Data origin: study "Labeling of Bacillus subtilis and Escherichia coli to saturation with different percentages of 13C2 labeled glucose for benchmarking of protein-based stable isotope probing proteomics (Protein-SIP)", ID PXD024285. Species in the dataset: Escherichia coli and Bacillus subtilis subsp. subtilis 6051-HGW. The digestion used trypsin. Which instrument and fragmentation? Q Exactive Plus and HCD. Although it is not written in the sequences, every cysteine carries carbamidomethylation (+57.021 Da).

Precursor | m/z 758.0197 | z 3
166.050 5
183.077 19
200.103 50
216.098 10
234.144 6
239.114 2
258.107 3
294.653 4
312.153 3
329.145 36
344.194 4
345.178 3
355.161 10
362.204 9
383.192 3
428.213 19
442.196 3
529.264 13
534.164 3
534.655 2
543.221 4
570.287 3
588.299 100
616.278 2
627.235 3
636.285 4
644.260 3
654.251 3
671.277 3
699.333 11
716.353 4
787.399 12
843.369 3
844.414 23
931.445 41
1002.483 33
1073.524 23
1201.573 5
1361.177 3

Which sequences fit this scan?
{"AQEVTADNNQQAASGAQPEQSK": 0.99}

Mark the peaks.
234.144  y2
362.204  y3
588.299  y5
294.653  y5^2+
716.353  y6
787.399  y7
844.414  y8
931.445  y9
1002.483  y10
1073.524  y11
1201.573  y12
200.103  b2
329.145  b3
428.213  b4
529.264  b5
344.194  y3-H2O
345.178  y3-NH3
570.287  y5-H2O
699.333  y6-NH3
183.077  b2-NH3
216.098  QS internal
258.107  QE internal
355.161  QPE internal
442.196  PEQS internal

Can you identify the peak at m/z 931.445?
You are looking at y9 at m/z 931.445, which corresponds to the last 9 residues (SGAQPEQSK), charge 1+.